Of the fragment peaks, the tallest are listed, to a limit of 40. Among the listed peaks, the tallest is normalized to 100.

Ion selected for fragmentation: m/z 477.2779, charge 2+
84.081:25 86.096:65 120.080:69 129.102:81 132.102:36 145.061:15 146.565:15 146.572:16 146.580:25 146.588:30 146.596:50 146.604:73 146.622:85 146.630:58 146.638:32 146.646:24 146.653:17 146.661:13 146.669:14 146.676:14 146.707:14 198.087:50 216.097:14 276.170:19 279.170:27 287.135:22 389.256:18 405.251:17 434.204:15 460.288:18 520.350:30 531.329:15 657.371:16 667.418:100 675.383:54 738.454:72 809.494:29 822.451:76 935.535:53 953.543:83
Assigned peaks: 132.102 y1 | 279.170 y2 | 520.350 y4 | 667.418 y5 | 738.454 y6 | 809.494 y7 | 405.251 y7++ | 145.061 b2 | 216.097 b3 | 287.135 b4 | 434.204 b5 | 675.383 b7 | 822.451 b8 | 198.087 b3-H2O | 657.371 b7-H2O | 953.543 precursor | 276.170 int FK | 389.256 int FKI | 84.081 imm(K-NH3) | 86.096 imm(L/I) | 120.080 imm(F)
Proposed sequence: GSAAFKIFL
Certainty: 99%
Modifications: none
Formula: C47H72N10O11
Calculated monoisotopic mass: 952.5382 Da
Cleavages seen: 6 of 8
Protein: Sacsin (SACS, Q9NZJ4)
Position in protein: 2005-2013

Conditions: Material from Homo sapiens was analysed. Recorded for this sample: run type: fraction series; strain: SK-N-MC expressing HLA-A*02:01; material: cells; health: Ewing sarcoma; treatment: untreated; extract: HLA class I peptides (bb7.2 immunoprecipitation); fraction: 6. Was there a digestion step? No, the peptides were measured without protease treatment. What were the spectra measured on? Orbitrap Fusion.